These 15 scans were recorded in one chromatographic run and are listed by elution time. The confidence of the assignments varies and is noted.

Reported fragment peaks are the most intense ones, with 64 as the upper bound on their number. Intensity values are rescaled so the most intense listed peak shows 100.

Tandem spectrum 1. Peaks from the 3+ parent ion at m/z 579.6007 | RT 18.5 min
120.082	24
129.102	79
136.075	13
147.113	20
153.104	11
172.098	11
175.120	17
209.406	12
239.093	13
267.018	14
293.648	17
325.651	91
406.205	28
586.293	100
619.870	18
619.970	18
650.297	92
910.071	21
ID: KSFSSFSSSAAPM[+15.9949]GSSR, 60%
Observed mass: 1735.780 Da
Annotated peaks:
- imm(F), 120.082
- y_1, 175.120
- y_6-CH4SO 2+, 293.648
- y_6 2+, 325.651
- y_4, 406.205
- y_6-CH4SO, 586.293
- y_6, 650.297

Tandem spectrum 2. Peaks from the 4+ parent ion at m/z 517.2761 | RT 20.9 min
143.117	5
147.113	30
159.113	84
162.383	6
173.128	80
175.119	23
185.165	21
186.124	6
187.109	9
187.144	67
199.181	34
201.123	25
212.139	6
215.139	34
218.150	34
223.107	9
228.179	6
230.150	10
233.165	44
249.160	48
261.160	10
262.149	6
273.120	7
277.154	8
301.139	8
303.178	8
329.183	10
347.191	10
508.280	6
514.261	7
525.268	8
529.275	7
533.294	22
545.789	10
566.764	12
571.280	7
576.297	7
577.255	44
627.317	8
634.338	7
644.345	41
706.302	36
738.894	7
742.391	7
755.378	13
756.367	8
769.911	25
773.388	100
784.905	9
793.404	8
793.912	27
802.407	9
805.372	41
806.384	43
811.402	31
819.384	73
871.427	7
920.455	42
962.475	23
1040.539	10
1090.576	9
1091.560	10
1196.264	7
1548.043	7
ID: LYSVQGNTLKDEGKSVEAK, 90%
Matched intensity: 23%
Observed mass: 2065.075 Da
Annotated peaks:
- y_1, 147.113
- y_2-NH3, 201.123
- y_2, 218.150
- a_2, 249.160
- int(GNT), 273.120
- b_2, 277.154
- y_3-H2O, 329.183
- y_3, 347.191
- y_5, 533.294
- y_10 2+, 545.789
- y_12-NH3 2+, 644.345
- y_15-H2O 2+, 793.404
- y_15-NH3 2+, 793.912
- y_15 2+, 802.407
- y_9, 962.475
- y_10, 1090.576

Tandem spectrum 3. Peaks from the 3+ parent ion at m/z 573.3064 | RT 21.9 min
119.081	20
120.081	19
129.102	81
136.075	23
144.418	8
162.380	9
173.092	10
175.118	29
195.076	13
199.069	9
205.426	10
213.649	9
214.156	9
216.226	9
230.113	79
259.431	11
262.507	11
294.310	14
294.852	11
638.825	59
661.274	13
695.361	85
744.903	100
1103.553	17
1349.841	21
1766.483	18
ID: TQVIGGGTRTENVVMR, 90%
Matched intensity: 51%
Species: Salmo salar
Observed mass: 1716.897 Da
Annotated peaks:
- y_1, 175.118
- b_2, 230.113
- y_12 2+, 638.825
- y_13 2+, 695.361
- y_14 2+, 744.903

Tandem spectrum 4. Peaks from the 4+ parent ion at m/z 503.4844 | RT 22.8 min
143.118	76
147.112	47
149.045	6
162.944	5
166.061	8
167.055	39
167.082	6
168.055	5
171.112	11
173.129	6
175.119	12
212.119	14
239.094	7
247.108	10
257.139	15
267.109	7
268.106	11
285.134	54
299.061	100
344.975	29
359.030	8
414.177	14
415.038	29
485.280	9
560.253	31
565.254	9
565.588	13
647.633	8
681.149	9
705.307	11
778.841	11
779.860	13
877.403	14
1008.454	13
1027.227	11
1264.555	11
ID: AVFHEYQQMC[+57.0215]GRDLEK, 90%
Matched intensity: 38%
Observed mass: 2009.908 Da
Annotated peaks:
- a_2, 143.118
- y_1, 147.112
- b_2, 171.112
- int(FHE), 414.177
- y_9-NH3 2+, 560.253
- y_13 3+, 565.254
- y_13 3+ M+1, 565.588
- y_11-H2O 2+, 705.307
- y_12 2+, 778.841
- y_7, 877.403
- y_8, 1008.454
- y_10, 1264.555

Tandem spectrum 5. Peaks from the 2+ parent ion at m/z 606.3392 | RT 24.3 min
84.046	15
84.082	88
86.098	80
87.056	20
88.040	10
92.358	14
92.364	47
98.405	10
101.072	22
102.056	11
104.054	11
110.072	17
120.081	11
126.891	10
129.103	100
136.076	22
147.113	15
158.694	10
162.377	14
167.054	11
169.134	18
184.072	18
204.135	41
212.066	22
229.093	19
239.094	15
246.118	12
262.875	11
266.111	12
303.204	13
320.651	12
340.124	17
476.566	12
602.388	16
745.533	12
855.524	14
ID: NNQGPVTVVVGK, 90%
Matched intensity: 50%
Species: Salmo salar
Observed mass: 1210.664 Da
Annotated peaks:
- imm(Q-NH3), 84.046
- imm(K-NH3), 84.082
- a_1, 87.056
- imm(Q), 101.072
- y_1-H2O, 129.103
- y_1, 147.113
- y_2, 204.135
- b_2-NH3, 212.066
- b_2, 229.093
- y_3, 303.204
- b_3-NH3, 340.124
- y_6, 602.388
- y_9, 855.524

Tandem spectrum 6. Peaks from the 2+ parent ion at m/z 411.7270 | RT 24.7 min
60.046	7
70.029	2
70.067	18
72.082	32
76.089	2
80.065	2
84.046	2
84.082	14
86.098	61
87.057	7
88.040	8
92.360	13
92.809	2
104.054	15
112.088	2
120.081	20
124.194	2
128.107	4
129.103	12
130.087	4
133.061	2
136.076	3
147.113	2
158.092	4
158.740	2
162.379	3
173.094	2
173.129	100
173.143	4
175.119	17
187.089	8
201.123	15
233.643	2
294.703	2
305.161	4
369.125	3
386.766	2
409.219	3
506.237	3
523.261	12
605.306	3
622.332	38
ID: SIVNSFR, 65%
Observed mass: 821.439 Da
Annotated peaks:
- imm(V), 72.082
- imm(L/I), 86.098
- imm(N), 87.057
- imm(R-NH3), 112.088
- imm(F), 120.081
- y_1-NH3, 158.092
- a_2, 173.129
- y_1, 175.119
- b_2, 201.123
- y_2-NH3, 305.161
- y_3, 409.219
- y_4-NH3, 506.237
- y_4, 523.261
- y_5-NH3, 605.306
- y_5, 622.332

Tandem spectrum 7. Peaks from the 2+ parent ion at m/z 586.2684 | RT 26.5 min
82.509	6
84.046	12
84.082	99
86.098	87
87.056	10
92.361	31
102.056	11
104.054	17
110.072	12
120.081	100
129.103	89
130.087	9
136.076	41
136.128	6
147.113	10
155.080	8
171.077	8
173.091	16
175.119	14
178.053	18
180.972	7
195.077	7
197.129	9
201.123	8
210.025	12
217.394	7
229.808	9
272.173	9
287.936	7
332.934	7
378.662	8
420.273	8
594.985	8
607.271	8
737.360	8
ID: unidentified
Observed mass: 1170.522 Da

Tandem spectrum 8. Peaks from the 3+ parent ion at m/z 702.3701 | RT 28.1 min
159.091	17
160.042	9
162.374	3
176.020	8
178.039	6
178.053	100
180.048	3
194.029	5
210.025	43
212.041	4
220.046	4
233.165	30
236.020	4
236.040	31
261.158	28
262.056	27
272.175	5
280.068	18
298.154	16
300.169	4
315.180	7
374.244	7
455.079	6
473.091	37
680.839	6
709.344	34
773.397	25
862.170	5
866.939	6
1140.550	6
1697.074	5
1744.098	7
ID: IFIWKGPSANTAERNAAMK, 90%
Matched intensity: 28%
Species: Salmo salar
Observed mass: 2104.088 Da
Annotated peaks:
- imm(W), 159.091
- a_2, 233.165
- b_2, 261.158
- b_3, 374.244
- y_13 2+, 680.839
- y_14 2+, 709.344
- y_15 2+, 773.397

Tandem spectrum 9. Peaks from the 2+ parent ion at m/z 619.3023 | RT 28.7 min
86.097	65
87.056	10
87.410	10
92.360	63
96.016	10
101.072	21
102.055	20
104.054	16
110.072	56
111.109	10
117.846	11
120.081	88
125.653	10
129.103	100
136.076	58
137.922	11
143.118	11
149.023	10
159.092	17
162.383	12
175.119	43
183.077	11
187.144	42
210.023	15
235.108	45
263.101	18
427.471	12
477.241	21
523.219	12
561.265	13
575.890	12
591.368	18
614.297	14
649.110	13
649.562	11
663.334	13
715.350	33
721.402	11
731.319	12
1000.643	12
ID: DFFLTHGSSAR, 75%
Observed mass: 1236.590 Da
Annotated peaks:
- imm(L/I), 86.097
- imm(H), 110.072
- imm(F), 120.081
- y_1, 175.119
- a_2, 235.108
- b_2, 263.101
- y_5, 477.241
- y_6, 614.297
- y_7, 715.350

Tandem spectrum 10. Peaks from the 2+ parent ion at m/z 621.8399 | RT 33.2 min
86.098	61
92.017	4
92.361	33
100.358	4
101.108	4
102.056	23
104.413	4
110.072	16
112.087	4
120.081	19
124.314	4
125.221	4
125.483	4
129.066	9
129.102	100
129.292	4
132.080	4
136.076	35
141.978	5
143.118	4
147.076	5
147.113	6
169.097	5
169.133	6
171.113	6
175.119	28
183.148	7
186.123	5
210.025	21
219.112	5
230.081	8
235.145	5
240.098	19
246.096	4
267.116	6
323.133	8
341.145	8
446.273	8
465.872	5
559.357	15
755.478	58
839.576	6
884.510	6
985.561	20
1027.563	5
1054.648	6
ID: EQTEPVLASLR, 90%
Matched intensity: 40%
Species: Salmo salar
Observed mass: 1241.665 Da
Annotated peaks:
- imm(L/I), 86.098
- a_1, 102.056
- imm(R-NH3), 112.087
- y_1, 175.119
- b_2-H2O, 240.098
- b_3-H2O, 341.145
- y_4, 446.273
- y_5, 559.357
- y_7, 755.478
- y_8, 884.510
- y_9, 985.561

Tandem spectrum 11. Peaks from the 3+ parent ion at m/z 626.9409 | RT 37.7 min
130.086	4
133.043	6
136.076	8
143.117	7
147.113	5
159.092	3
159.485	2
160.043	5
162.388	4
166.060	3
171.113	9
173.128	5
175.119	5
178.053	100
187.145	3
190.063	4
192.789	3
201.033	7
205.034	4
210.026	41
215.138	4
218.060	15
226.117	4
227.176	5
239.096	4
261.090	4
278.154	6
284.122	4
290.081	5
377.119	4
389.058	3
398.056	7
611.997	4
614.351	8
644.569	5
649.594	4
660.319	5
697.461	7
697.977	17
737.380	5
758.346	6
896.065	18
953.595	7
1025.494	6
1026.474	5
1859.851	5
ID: GC[+57.0215]FSC[+57.0215]EIC[+57.0215]KMTLNMK, 90%
Matched intensity: 12%
Observed mass: 1877.801 Da
Annotated peaks:
- y_1-NH3, 130.086
- imm(C(cam)), 133.043
- y_1, 147.113
- a_2, 190.063
- b_2, 218.060
- y_2, 278.154
- y_8, 1025.494

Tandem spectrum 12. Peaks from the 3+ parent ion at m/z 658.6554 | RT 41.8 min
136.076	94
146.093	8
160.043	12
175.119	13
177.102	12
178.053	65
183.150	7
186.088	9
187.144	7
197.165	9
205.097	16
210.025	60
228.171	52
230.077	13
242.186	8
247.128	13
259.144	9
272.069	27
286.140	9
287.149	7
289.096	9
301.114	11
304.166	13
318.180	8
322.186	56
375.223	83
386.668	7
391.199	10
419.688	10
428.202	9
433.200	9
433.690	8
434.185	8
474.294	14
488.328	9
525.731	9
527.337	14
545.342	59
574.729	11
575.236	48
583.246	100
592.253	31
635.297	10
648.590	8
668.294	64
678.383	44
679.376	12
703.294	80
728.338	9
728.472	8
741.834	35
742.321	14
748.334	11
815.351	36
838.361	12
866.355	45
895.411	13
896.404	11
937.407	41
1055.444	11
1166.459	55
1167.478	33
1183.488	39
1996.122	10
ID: QC[+57.0215]FRQYANDIGFVKLD, 90%
Matched intensity: 64%
Observed mass: 1972.944 Da
Annotated peaks:
- imm(Y), 136.076
- int(GF-CO), 177.102
- int(AN), 186.088
- int(GF), 205.097
- int(VK), 228.171
- int(ND), 230.077
- int(KL), 242.186
- y_2, 247.128
- b_2-NH3, 272.069
- int(DIG), 286.140
- b_2, 289.096
- int(AND), 301.114
- int(GFV), 304.166
- int(IGF), 318.180
- y_3, 375.223
- b_6-H2O 2+, 433.200
- b_6-NH3 2+, 433.690
- y_4, 474.294
- b_8-H2O 2+, 525.731
- b_4-NH3, 575.236
- b_9-H2O 2+, 583.246
- b_9 2+, 592.253
- b_11-H2O 2+, 668.294
- y_6, 678.383
- b_5-NH3, 703.294
- b_12-H2O 2+, 741.834
- b_12-NH3 2+, 742.321
- b_6-NH3, 866.355
- b_7-NH3, 937.407
- b_9-NH3, 1166.459
- b_9, 1183.488

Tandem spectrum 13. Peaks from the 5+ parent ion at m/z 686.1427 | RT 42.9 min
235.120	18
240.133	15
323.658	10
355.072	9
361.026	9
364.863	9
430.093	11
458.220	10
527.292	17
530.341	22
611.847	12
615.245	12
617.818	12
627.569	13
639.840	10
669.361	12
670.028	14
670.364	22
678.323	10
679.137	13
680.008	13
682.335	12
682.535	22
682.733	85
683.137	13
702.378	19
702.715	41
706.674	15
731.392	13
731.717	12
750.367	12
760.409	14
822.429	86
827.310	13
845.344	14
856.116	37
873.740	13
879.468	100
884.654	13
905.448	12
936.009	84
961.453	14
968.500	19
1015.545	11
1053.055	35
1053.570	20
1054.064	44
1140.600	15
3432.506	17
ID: no reliable match
Observed mass: 3425.677 Da

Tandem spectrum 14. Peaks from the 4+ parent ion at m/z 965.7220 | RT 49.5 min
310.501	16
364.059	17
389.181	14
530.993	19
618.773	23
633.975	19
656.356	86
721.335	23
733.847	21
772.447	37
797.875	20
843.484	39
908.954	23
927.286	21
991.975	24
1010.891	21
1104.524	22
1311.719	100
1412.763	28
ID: IDKSDYMVGSYGPRPNEYDFLTPLEEAPKGMLAR, 60%
Observed mass: 3858.859 Da
Annotated peaks:
- y_12 2+, 656.356
- y_7, 772.447
- y_8, 843.484
- y_13, 1412.763

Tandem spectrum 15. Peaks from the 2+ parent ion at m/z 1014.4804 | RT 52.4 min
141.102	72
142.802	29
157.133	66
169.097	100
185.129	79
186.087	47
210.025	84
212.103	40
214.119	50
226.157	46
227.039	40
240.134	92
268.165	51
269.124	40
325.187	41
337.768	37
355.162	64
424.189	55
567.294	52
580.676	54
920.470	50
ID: not identified
Observed mass: 2026.946 Da

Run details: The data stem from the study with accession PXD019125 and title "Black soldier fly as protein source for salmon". The sample under study is from Salmo salar. Conditions of this sample: material: skin mucus; time: 7 weeks of feeding. The peptides result from digestion with trypsin. Precursors were fragmented using HCD; instrument: Q Exactive.